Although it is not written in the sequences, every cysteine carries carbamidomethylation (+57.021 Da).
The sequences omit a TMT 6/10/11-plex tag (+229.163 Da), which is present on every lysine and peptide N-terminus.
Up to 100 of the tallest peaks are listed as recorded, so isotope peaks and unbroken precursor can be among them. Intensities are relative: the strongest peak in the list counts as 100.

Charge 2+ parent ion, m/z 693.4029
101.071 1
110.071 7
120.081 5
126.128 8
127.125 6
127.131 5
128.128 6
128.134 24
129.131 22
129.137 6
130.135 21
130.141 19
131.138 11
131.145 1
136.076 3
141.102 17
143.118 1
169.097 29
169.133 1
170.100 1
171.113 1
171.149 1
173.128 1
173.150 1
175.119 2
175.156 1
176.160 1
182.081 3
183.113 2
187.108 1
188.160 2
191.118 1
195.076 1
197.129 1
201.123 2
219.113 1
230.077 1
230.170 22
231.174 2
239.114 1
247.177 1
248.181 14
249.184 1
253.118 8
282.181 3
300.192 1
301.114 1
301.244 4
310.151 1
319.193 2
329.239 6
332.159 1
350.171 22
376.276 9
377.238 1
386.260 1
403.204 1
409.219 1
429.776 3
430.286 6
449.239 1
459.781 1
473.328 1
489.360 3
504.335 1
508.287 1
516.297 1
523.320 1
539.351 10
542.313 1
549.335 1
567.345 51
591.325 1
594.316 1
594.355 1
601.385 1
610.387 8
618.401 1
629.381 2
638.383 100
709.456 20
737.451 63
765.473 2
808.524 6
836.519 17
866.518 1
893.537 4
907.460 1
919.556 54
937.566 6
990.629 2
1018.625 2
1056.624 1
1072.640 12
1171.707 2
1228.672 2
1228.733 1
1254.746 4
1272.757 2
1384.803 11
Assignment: VTHAVVTVPAY
Match confidence: 99%
Modifications: only the fixed ones; Formula: C62[13C]4H105N14[15N]O17; Monoisotopic mass: 1384.7917 Da; Precursor mass error: -0.4 ppm; Share of listed intensity explained: 84%; Bonds covered: 10 of 10; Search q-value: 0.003; Source protein: Endoplasmic reticulum chaperone BiP (HSPA5, P11021); Position in protein: 165-175; Precursor neutral mass: 1384.791 Da; Termini: one end was not made by the enzyme
Explained peaks: 110.071 -> imm. H, 126.128 -> tag reporter, 127.125 -> tag reporter, 127.131 -> tag reporter, 128.128 -> tag reporter, 128.134 -> tag reporter, 129.131 -> tag reporter, 129.137 -> tag reporter, 130.135 -> tag reporter, 130.141 -> tag reporter, 131.138 -> tag reporter, 131.145 -> tag reporter, 136.076 -> imm. Y, 141.102 -> int PA-CO, 143.118 -> int AV-CO, 169.097 -> int PA, 169.133 -> int VP-CO, 170.100 -> int PA 13C, 171.113 -> int AV, 173.128 -> int VT-CO, 182.081 -> y1, 183.113 -> int VT-H2O, 197.129 -> int VP, 201.123 -> int VT, 230.170 -> intact tag, 231.174 -> intact tag 13C, 239.114 -> int TH, 253.118 -> y2, 282.181 -> int VVT-H2O, 300.192 -> int VVT, 301.244 -> a1, 310.151 -> int THA, 329.239 -> b1, 332.159 -> y3-H2O, 350.171 -> y3, 409.219 -> int THAV, 430.286 -> b2, 449.239 -> y4, 539.351 -> a3, 549.335 -> b3-H2O, 567.345 -> b3, 610.387 -> a4, 638.383 -> b4, 709.456 -> a5, 737.451 -> b5, 808.524 -> a6, 836.519 -> b6, 919.556 -> b7-H2O, 937.566 -> b7, 1018.625 -> b8-H2O

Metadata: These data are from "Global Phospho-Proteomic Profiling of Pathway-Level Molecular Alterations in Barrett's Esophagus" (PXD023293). The biological source of the sample is Homo sapiens. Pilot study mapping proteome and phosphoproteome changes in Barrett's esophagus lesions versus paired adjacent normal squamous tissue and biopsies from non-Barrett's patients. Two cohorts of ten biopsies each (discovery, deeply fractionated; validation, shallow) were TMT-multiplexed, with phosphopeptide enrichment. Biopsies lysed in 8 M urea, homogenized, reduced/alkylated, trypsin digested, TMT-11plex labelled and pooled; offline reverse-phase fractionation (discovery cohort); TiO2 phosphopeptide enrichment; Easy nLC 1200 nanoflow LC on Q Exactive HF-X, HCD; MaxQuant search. Sample conditions: material: esophageal biopsy; multiplexed: Barrett's esophagus, paired adjacent normal and non-Barrett's control biopsies. Protease used: trypsin. What were the spectra measured on? Q Exactive HF-X. Multiply charged fragments may be listed at their singly charged m/z, since the data were charge-deconvoluted.